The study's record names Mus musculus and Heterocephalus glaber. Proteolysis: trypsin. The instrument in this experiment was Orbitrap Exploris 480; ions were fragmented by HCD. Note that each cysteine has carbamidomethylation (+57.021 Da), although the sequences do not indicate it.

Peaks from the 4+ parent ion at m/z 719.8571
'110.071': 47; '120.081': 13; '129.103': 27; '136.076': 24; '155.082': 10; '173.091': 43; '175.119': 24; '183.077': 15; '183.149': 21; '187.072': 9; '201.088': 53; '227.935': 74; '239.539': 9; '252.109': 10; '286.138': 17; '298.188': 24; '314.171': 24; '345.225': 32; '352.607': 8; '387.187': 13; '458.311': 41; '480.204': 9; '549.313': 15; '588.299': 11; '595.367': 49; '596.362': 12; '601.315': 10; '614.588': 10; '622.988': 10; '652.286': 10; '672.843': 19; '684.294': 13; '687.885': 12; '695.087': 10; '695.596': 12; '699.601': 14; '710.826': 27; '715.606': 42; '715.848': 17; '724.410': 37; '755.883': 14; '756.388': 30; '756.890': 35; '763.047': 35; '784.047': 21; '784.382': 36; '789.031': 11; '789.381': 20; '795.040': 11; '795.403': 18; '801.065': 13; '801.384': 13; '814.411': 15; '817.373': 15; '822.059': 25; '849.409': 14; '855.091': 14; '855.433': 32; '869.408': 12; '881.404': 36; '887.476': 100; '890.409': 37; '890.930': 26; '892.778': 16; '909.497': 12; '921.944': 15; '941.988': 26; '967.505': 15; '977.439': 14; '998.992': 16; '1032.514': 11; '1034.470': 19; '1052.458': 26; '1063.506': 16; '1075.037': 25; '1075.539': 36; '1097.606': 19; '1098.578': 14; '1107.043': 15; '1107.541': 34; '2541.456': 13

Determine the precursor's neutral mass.
Neutral mass = 4 × (m/z − 1.00728) = 2875.399 Da.

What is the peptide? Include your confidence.
EALVNHSEDTADRPPM(ox)PIYEHLGLR
Chance of being right: 0.99

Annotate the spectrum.
mz,ion
110.071,imm H
136.076,imm Y
173.091,a2
175.119,y1
183.077,b2-H2O
187.072,int AD
201.088,b2
252.109,int NH
298.188,y5 2+
314.171,b3
345.225,y3
458.311,y4
549.313,y9 2+
595.367,y5
710.826,b13-H2O 2+
715.606,precursor-NH3 4+
724.410,y6
784.047,y20 3+
784.382,y20 3+ isotope
822.059,y21 3+
855.091,y22 3+
855.433,y14 2+
881.404,b16-H2O 2+
887.476,y7
890.409,b16 2+
892.778,y23 3+
977.439,b9-H2O
998.992,y17 2+
1063.506,y18 2+
1075.037,y19-CH4SO 2+
1075.539,y19-CH4SO 2+ isotope
1097.606,y9
1107.043,y19 2+
1107.541,y19 2+ isotope

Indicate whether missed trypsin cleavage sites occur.
Zero.

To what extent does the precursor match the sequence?
The error is +2.4 ppm, given a calculated m/z of 719.8553.

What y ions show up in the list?
y1, y3, y4, y5, y6, y7, y9, y14, y17, y18, y19, y20, y21, y22 and y23.

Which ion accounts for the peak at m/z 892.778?
Ion: y23 3+. m/z: 892.778. Corresponds to the last 23 residues (LVNHSEDTADRPPMPIYEHLGLR), charge 3+.